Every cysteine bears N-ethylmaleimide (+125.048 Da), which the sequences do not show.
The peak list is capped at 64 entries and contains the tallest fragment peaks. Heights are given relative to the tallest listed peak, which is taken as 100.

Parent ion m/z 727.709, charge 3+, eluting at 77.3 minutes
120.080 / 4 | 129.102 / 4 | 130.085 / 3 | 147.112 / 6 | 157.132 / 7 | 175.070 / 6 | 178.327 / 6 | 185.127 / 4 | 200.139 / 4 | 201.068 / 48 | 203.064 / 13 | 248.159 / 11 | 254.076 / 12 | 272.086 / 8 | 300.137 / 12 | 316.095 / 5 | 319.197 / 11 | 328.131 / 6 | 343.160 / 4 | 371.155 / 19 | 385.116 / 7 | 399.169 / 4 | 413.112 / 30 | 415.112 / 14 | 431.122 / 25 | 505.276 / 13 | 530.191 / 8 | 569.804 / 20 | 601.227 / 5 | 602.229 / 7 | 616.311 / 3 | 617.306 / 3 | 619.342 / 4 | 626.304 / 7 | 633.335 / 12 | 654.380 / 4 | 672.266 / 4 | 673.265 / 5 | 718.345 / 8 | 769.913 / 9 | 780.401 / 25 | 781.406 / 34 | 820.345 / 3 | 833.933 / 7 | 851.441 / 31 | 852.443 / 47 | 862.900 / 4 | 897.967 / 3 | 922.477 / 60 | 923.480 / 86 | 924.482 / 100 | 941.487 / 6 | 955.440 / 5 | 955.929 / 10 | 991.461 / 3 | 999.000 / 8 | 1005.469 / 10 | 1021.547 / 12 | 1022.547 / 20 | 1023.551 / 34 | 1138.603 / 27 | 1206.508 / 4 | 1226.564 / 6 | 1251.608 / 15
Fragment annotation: 157.132 [a2+], 185.127 [b2+], 569.804 [y10++], 619.342 [y11++], 769.913 [y14++], 780.401 [y7-NH3+], 833.933 [y15++], 897.967 [y17++], 941.487 [y18++], 999.000 [y19++], 1138.603 [y10+]
Suggested sequence: ALDSGAQGLMVPMIHTAELAR
Probability correct: 0.90
Modifications: none
Theoretical neutral mass: 2180.1082 Da
Explained intensity: 13%
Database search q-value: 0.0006
Measured neutral mass: 2180.105 Da
Further peaks fit a co-eluting peptide: DSCVAAFQWATK, charge 2, m/z 726.33; its peaks: 147.112 [y1+], 203.064 [b2+], 248.159 [y2+], 319.197 [y3+], 431.122 [b3+], 505.276 [y4+], 530.191 [b4+], 601.227 [b5+], 633.335 [y5+], 672.266 [b6+], 851.441 [y7+], 922.477 [y8+], 1021.547 [y9+]

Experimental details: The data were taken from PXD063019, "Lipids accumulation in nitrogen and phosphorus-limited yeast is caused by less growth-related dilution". Organisms in this study: Yarrowia lipolytica and Rhodotorula toruloides. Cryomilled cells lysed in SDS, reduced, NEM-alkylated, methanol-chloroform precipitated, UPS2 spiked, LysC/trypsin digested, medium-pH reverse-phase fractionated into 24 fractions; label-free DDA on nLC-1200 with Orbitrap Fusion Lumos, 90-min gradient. Sample details: strain: IFO0880; material: cells; method: label-free data-dependent acquisition, Orbitrap Fusion Lumos. Proteins were proteolysed with trypsin. The technique used to fragment the peptides was HCD.